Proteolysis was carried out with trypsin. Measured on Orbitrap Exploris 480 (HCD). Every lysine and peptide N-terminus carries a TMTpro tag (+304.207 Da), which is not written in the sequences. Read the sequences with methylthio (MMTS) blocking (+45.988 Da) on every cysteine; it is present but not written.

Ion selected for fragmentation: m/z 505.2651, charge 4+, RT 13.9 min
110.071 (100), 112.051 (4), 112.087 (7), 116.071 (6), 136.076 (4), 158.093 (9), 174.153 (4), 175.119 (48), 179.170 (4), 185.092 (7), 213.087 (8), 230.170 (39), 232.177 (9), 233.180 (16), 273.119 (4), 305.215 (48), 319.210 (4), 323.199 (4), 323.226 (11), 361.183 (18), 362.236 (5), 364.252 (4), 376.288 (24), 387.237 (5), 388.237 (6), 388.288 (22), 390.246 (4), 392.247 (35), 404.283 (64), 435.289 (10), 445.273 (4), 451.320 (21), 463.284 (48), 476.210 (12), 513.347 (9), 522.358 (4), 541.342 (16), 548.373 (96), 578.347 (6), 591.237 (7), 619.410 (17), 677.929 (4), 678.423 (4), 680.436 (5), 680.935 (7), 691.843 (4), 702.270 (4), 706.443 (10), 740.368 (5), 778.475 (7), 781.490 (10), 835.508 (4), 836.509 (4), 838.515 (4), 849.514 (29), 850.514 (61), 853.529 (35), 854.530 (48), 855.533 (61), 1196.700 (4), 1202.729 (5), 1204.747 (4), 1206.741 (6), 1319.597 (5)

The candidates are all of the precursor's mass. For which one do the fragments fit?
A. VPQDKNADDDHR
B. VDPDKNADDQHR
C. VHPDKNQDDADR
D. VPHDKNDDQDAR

C
Looking at matched b and y ions, we get 2 for A, 2 for B, 6 for C and 3 for D.

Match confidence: secure, 99%
Peak identities: 110.07 [immonium H], 404.28 [b(1)], 305.22 [cleaved tag], 175.12 [y(1)], 376.29 [a(1)], 361.18 [y(3)], 541.34 [b(2)], 476.21 [y(4)], 158.09 [y(1)-17], 513.35 [a(2)], 591.24 [y(5)], 112.09 [immonium R-17], 273.12 [y(2)-17], 702.27 [y(6)-17]